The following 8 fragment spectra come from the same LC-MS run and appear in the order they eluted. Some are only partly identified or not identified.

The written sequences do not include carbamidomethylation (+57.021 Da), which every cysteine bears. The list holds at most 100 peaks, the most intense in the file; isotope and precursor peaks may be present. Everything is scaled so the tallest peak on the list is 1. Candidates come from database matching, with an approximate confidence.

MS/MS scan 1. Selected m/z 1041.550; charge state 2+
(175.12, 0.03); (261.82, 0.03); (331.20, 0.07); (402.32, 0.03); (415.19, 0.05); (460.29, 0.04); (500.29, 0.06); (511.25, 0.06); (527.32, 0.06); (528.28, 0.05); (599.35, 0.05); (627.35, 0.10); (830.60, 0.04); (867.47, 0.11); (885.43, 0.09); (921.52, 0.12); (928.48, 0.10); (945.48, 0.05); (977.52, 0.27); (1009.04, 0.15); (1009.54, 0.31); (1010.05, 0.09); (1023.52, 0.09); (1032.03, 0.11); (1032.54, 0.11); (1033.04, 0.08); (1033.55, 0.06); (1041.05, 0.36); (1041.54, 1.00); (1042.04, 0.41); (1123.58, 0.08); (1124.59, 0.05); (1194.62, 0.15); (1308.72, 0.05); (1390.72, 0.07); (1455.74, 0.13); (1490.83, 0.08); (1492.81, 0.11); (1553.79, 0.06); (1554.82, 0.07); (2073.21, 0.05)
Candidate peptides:
1. GKDNIVM(ox)IASDHTRPVPSK at M+1, probability 90%
Peak labels: [(331.20, "y3"), (415.19, "b4"), (511.25, "b5-17"), (527.32, "y5"), (528.28, "b5"), (599.35, "a6"), (627.35, "b6"), (921.52, "y8"), (1009.04, "parent-64^2+"), (1009.54, "parent-64^2+ 13C"), (1010.05, "parent-64^2+ 13C2"), (1032.03, "parent-18^2+"), (1032.54, "parent-18^2+ 13C"), (1033.04, "parent-18^2+ 13C2"), (1041.05, "parent^2+"), (1041.54, "parent^2+ 13C"), (1042.04, "parent^2+ 13C2"), (1123.58, "y10"), (1124.59, "y10 13C"), (1194.62, "y11"), (1553.79, "y14")]

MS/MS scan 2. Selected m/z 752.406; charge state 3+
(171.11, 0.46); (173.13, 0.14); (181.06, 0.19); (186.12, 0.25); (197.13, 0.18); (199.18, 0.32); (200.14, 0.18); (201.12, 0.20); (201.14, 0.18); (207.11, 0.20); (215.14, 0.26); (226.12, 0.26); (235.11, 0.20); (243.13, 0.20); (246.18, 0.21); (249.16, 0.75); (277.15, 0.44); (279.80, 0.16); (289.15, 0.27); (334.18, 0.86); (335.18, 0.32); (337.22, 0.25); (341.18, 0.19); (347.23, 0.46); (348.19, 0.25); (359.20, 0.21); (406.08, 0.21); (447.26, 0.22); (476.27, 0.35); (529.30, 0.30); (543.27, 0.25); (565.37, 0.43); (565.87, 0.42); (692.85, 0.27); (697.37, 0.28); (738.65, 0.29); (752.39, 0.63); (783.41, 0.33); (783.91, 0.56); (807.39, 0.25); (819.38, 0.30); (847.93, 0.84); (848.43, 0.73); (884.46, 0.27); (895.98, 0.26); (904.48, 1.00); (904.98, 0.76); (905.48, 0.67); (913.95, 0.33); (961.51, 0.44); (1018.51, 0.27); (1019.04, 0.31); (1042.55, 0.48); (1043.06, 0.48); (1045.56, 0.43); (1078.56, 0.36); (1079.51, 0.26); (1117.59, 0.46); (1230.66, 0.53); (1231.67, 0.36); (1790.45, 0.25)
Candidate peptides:
1. VAYLIEATYGKDQNLVETVK at M+1, probability 99%
Peak labels: [(171.11, "b2"), (246.18, "y2"), (334.18, "b3"), (335.18, "b3 13C"), (347.23, "y3"), (348.19, "int(AYL)"), (447.26, "b4"), (476.27, "y4"), (697.37, "y12^2+"), (783.41, "y14^2+"), (783.91, "y14^2+ 13C"), (847.93, "y15^2+"), (848.43, "y15^2+ 13C"), (895.98, "y16-17^2+"), (904.48, "y16^2+"), (904.98, "y16^2+ 13C"), (905.48, "y16^2+ 13C2"), (1042.55, "y18^2+"), (1043.06, "y18^2+ 13C"), (1045.56, "y9"), (1230.66, "y11")]

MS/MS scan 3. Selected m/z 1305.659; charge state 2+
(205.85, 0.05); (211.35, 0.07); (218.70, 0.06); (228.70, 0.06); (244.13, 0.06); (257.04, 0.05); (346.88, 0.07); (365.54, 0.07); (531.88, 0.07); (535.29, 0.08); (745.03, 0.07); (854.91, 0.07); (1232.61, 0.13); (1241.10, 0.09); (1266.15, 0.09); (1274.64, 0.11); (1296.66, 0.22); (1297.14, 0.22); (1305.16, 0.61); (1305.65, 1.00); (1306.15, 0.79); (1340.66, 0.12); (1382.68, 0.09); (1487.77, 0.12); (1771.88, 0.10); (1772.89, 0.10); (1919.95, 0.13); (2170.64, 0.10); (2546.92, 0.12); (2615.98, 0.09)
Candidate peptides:
1. KDGYVQFGNIFAETALNEKEHAK at M+1, probability 60%
Peak labels: [(244.13, "b2"), (1232.61, "y22-17^2+"), (1241.10, "y22^2+"), (1296.66, "parent-17^2+"), (1340.66, "b12"), (1487.77, "y13"), (1771.88, "y16"), (1772.89, "y16 13C")]

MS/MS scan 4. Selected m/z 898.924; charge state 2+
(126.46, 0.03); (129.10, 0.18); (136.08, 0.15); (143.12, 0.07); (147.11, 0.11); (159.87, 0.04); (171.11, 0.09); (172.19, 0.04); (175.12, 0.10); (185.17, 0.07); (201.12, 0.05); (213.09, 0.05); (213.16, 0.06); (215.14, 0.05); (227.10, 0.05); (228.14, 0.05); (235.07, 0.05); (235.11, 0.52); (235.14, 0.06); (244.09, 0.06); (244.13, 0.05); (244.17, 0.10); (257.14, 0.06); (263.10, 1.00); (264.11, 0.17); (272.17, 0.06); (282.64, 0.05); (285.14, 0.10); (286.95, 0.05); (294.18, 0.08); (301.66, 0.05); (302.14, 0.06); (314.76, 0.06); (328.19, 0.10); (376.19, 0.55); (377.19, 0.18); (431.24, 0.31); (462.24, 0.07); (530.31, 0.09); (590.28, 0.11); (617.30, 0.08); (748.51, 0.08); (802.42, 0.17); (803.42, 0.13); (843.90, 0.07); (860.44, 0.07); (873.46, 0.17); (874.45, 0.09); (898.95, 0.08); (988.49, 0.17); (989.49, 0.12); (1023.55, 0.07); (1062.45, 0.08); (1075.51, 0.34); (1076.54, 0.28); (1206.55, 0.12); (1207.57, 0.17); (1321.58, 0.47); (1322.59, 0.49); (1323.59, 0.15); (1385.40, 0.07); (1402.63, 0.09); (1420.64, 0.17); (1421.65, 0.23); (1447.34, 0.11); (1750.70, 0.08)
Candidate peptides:
1. DFLVDMSDAGSQVHFK at M+1, probability 99%
Peak labels: [(129.10, "y1-18"), (147.11, "y1"), (185.17, "int(LV-28)"), (213.16, "int(LV)"), (228.14, "int(QV)"), (235.11, "a2"), (244.09, "int(DAG)"), (257.14, "int(HF-28)"), (263.10, "b2"), (264.11, "b2 13C"), (285.14, "int(HF)"), (294.18, "y2"), (328.19, "int(LVD)"), (376.19, "b3"), (377.19, "b3 13C"), (431.24, "y3"), (530.31, "y4"), (590.28, "b5"), (802.42, "y7"), (873.46, "y8"), (988.49, "y9"), (989.49, "y9 13C"), (1075.51, "y10"), (1206.55, "y11"), (1321.58, "y12"), (1322.59, "y12 13C"), (1323.59, "y12 13C2"), (1402.63, "y13-18"), (1420.64, "y13"), (1421.65, "y13 13C")]

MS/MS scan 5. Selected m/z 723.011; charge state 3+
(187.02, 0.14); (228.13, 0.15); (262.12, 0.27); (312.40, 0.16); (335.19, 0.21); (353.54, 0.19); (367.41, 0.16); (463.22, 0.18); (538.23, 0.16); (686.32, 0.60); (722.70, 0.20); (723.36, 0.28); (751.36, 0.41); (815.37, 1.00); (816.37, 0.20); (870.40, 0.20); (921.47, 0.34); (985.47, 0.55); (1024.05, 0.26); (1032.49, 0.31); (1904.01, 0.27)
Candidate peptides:
1. FNETVDSLFQGIEGFM(ox)TSK at M+1, probability 90%
Peak labels: [(262.12, "b2"), (335.19, "y3"), (463.22, "int(DSLF)"), (686.32, "y6"), (751.36, "y7-64"), (815.37, "y7"), (816.37, "y7 13C"), (921.47, "y9-64"), (985.47, "y9")]

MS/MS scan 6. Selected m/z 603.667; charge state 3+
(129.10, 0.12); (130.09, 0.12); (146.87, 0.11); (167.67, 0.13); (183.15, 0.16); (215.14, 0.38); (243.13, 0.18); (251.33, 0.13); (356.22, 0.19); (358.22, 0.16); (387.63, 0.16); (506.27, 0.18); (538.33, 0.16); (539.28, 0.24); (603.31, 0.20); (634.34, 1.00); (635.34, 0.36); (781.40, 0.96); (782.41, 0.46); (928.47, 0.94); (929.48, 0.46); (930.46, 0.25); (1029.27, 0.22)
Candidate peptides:
1. EILLSNPLFFGATMVR at M+1, probability 90%
Peak labels: [(215.14, "a2"), (243.13, "b2"), (356.22, "b3"), (506.27, "y4"), (538.33, "b5-18"), (634.34, "y6"), (635.34, "y6 13C"), (781.40, "y7"), (782.41, "y7 13C"), (928.47, "y8")]

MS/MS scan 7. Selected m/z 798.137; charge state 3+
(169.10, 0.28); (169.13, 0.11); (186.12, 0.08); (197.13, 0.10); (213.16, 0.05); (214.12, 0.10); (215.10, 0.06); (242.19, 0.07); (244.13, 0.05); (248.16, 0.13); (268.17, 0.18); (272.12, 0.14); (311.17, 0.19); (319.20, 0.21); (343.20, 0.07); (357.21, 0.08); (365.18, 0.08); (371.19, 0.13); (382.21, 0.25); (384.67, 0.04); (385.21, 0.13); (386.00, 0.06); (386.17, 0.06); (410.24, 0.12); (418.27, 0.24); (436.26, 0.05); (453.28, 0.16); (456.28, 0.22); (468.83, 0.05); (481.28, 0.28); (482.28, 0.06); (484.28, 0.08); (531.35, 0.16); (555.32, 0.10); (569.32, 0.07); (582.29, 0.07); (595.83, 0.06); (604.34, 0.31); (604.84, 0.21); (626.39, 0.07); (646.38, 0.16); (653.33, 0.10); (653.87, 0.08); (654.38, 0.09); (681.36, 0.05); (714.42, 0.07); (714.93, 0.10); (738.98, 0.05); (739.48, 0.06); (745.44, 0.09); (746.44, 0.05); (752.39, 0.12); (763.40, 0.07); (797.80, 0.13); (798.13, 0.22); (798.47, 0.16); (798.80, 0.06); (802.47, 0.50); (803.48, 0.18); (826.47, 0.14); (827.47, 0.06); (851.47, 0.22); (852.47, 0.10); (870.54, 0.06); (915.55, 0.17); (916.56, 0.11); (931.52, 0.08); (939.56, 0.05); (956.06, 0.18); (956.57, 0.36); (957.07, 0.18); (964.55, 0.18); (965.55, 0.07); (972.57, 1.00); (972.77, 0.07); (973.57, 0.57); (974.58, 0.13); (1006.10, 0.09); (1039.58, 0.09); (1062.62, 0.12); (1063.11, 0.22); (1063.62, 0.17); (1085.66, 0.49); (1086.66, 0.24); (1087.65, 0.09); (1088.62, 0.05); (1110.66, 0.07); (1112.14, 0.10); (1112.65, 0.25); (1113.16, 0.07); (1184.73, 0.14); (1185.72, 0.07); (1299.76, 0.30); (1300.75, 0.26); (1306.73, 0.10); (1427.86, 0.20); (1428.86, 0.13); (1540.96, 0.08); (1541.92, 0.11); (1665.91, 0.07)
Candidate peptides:
1. APVNVGDVVIKDVLGLGVDIVATK at M+1, probability 99%
Peak labels: [(169.10, "b2"), (169.13, "int(PV-28)"), (186.12, "int(VN-28)"), (197.13, "int(PV)"), (213.16, "int(VI)"), (214.12, "int(VN)"), (215.10, "int(DV)"), (242.19, "int(IK)"), (244.13, "int(KD)"), (248.16, "y2"), (268.17, "b3"), (272.12, "int(VGD)"), (311.17, "int(PVN)"), (319.20, "y3"), (343.20, "int(KDV)"), (357.21, "int(IKD)"), (365.18, "b4-17"), (371.19, "int(VGDV)"), (382.21, "b4"), (385.21, "int(DVLG)"), (386.17, "int(NVGD)"), (410.24, "int(PVNV)"), (418.27, "y4"), (453.28, "a5"), (456.28, "int(VIKD)"), (481.28, "b5"), (482.28, "b5 13C"), (531.35, "y5"), (582.29, "int(PVNVGD)"), (595.83, "b12-17^2+"), (604.34, "b12^2+"), (604.84, "b12^2+ 13C"), (646.38, "y6"), (653.33, "b7"), (653.87, "b13^2+"), (654.38, "b13^2+ 13C"), (714.42, "y14^2+"), (745.44, "y7"), (746.44, "y7 13C"), (752.39, "b8"), (797.80, "parent^3+"), (798.13, "parent^3+ 13C"), (798.47, "parent^3+ 13C2"), (798.80, "parent^3+ 13C3"), (802.47, "y8"), (803.48, "y8 13C"), (851.47, "b9"), (852.47, "b9 13C"), (915.55, "y9"), (956.06, "y19^2+"), (956.57, "y19^2+ 13C"), (957.07, "y19^2+ 13C2"), (964.55, "b10"), (965.55, "b10 13C"), (972.57, "y10"), (973.57, "y10 13C"), (974.58, "y10 13C2"), (1062.62, "y21^2+"), (1085.66, "y11"), (1086.66, "y11 13C"), (1112.14, "y22^2+"), (1112.65, "y22^2+ 13C"), (1113.16, "y22^2+ 13C2"), (1184.73, "y12"), (1185.72, "y12 13C"), (1299.76, "y13"), (1306.73, "b13"), (1427.86, "y14"), (1428.86, "y14 13C"), (1540.96, "y15")]

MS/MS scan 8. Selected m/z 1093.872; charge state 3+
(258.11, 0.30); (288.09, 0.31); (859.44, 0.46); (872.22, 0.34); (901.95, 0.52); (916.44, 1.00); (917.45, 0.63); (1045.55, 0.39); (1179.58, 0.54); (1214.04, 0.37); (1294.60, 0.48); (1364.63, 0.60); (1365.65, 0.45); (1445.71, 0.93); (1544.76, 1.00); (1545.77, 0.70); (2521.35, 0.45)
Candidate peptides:
1. NAVLLAHYYVDDAVQEIADYVGDSYYLAK at M+1, probability 60%
Peak labels: [(258.11, "int(QE)"), (916.44, "y8"), (917.45, "y8 13C"), (1045.55, "b9"), (1364.63, "y12"), (1365.65, "y12 13C"), (1445.71, "b13"), (1544.76, "b14"), (1545.77, "b14 13C")]

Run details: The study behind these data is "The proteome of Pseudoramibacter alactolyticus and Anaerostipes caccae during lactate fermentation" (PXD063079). Species in the dataset: Anaerostipes caccae and Pseudoramibacter alactolyticus. Recorded for this sample: material: cells; time: mid-exponential phase. The proteins underwent trypsin digestion. How were the spectra acquired? On Q Exactive, using HCD.